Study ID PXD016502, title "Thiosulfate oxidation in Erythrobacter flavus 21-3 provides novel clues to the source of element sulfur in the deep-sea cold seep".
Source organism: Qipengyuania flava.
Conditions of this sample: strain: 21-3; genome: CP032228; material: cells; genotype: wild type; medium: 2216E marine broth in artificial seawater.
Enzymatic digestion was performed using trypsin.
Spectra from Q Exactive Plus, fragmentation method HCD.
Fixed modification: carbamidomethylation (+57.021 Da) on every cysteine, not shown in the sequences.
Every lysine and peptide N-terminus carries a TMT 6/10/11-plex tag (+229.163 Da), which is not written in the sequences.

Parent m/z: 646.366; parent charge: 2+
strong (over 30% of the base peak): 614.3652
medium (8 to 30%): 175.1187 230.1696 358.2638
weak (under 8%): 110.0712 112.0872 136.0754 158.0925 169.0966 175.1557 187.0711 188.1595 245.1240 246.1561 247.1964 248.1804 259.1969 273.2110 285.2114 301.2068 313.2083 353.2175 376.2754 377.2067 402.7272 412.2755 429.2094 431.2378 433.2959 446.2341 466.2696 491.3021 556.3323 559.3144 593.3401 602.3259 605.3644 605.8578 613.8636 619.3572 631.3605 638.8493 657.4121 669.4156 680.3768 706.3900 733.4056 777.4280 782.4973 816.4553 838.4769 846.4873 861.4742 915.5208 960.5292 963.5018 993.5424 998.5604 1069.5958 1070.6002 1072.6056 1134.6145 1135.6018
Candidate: M[+15.9949]VGSIIPSSR
Probability: 90%
Other possibilities: none
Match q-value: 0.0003
Peak assignments:
112.09  Imm-R-NH3
158.09  y(1)-NH3
175.12  y(1)
230.17  intact tag
245.12  y(2)-NH3
377.21  b(1)
412.28  b(2)-CH4SO
429.21  y(4)-NH3
446.23  y(4)
559.31  y(5)
602.33  b(4)-H2O
614.37  precursor-CH4SO++
733.41  b(5)
782.50  b(6)-CH4SO
816.46  y(8)
846.49  b(6)
915.52  y(9)